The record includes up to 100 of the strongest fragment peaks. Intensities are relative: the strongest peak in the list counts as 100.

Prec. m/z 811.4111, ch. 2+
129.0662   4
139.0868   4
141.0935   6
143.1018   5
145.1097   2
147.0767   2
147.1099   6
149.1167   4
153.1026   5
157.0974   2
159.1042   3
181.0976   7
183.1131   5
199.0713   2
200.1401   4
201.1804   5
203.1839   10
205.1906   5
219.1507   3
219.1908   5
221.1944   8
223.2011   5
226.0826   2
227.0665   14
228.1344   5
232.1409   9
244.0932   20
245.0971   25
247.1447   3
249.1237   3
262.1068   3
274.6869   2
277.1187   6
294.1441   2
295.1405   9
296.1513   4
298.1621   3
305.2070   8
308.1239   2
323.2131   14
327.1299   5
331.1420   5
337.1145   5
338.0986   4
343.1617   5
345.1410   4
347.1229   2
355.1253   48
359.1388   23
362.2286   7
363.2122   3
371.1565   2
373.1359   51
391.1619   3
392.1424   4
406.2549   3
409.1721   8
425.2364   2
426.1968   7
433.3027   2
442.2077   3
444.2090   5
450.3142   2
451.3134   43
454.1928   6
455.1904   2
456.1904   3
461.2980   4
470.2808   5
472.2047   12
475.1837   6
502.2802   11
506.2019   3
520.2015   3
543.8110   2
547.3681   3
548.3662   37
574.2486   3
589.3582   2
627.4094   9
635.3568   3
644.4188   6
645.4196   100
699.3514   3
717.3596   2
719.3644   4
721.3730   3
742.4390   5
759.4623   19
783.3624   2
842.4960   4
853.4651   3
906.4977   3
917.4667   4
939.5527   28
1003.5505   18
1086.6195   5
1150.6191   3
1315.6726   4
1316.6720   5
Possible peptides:
* EDQVFPM(+15.99)NPPK(+304.21) 98%
Chemical formula: C65[13C]7H112N17[15N]O22S; Mass error: -3.0 ppm; Matched intensity: 61%; Bond coverage: 8 of 10; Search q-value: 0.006; Neutral mass: 1620.808 Da; Order not shown by the fragments: E1-Q3
Peaks accounted for: 451.3134 = y1 | 548.3662 = y2 | 645.4196 = y3 | 759.4623 = y4 | 906.4977 = y5 | 1003.5505 = y6 | 502.2802 = y6 2+ | 1150.6191 = y7 | 373.1359 = b3 | 472.2047 = b4 | 433.3027 = y1-H2O | 627.4094 = y3-H2O | 742.4390 = y4-NH3 | 842.4960 = y5-CH4SO | 939.5527 = y6-CH4SO | 470.2808 = y6-CH4SO 2+ | 1086.6195 = y7-CH4SO | 227.0665 = b2-H2O | 355.1253 = b3-H2O | 454.1928 = b4-H2O | 345.1410 = a3 | 444.2090 = a4 | 200.1401 = QV-CO internal | 228.1344 = QV internal | 244.0932 = DQ internal | 247.1447 = VF internal | 343.1617 = DQV internal | 359.1388 = PM(+15.99)N internal | 456.1904 = PM(+15.99)NP internal | 506.2019 = FPM(+15.99)N internal

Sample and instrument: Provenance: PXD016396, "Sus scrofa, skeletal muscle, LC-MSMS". Derived from Sus scrofa domesticus. The sample: run type: fraction series; strain: Duroc x Landrace x Large White crossbred; material: longissimus dorsi skeletal muscle; multiplexed diets: control (1.31% lysine), lysine deficiency (0.83% lysine), lysine rescue, pooled reference; fraction: 10. Proteins were proteolysed with trypsin. Acquired on Orbitrap Fusion with HCD.